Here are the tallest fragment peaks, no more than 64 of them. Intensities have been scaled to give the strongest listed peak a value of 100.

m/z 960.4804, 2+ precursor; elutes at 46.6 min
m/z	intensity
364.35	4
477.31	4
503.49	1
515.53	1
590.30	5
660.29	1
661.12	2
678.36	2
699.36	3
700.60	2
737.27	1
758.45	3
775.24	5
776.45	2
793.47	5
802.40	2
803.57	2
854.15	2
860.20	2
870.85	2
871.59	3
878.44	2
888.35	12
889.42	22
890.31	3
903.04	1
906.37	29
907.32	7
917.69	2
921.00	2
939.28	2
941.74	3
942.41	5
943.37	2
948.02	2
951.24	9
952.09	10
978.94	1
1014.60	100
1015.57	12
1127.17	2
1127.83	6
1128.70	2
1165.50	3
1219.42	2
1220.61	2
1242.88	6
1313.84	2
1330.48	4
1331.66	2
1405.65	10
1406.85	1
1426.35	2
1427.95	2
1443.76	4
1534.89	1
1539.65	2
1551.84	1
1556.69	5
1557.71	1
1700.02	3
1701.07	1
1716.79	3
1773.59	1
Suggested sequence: SLANEYDIPNNVLLC(+57.02)GK, very high
Modified residues: carbamidomethylation on C15; Molecular formula: C83H134N22O28S; Monoisotopic mass: 1918.9459 Da; Mass error: +0.2 ppm; Intensity explained: 77%; Backbone bonds with an ion: 8 of 16; Neutral mass: 1918.946 Da
Peak assignments:
ion	m/z
y3	364.35
y4	477.31
y5	590.30
b6	678.36
b7-H2O	775.24
b7	793.47
a8	878.44
b8-H2O	888.35
b8-NH3	889.42
b8-NH3 13C	890.31
b8	906.37
b8 13C	907.32
precursor-H2O++	951.24
y9	1014.60
y9 13C	1015.57
y10	1127.83
y10 13C	1128.70
y11	1242.88
b12-NH3	1313.84
b12	1330.48
b12 13C	1331.66
y12	1405.65
b13	1443.76
b14	1556.69
b14 13C	1557.71
b15-NH3	1700.02
b15-NH3 13C	1701.07
b15	1716.79

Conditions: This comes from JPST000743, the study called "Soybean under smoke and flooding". Experimental condition: organism: Glycine max. Digest: trypsin. Spectrometer: LTQ Orbitrap. Fragment tolerance: 0.5 m/z.